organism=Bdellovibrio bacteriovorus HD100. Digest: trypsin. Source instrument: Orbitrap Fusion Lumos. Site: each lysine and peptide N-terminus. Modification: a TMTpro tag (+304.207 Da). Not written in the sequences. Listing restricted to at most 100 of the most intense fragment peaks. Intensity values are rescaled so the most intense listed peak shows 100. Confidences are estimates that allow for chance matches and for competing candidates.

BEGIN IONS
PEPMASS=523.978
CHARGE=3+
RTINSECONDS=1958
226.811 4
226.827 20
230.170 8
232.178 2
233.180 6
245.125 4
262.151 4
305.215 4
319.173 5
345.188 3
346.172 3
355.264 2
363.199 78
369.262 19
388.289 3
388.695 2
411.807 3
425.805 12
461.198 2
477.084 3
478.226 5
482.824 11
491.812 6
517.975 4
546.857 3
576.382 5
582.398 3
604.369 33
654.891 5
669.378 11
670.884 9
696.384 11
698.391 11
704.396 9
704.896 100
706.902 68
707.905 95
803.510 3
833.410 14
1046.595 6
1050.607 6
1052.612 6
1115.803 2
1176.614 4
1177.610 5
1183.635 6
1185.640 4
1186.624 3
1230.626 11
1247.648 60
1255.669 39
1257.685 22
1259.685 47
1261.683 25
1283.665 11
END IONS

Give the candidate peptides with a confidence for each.
KINQDTSR (99%)

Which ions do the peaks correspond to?
262.151 y2 | 363.199 y3 | 478.226 y4 | 833.410 y7 | 369.262 b1²⁺ | 425.805 b2²⁺ | 482.824 b3²⁺ | 546.857 b4²⁺ | 604.369 b5²⁺ | 654.891 b6²⁺ | 245.125 y2-NH3 | 345.188 y3-H2O | 346.172 y3-NH3 | 461.198 y4-NH3 | 517.975 parent-H2O³⁺ | 305.215 tag ion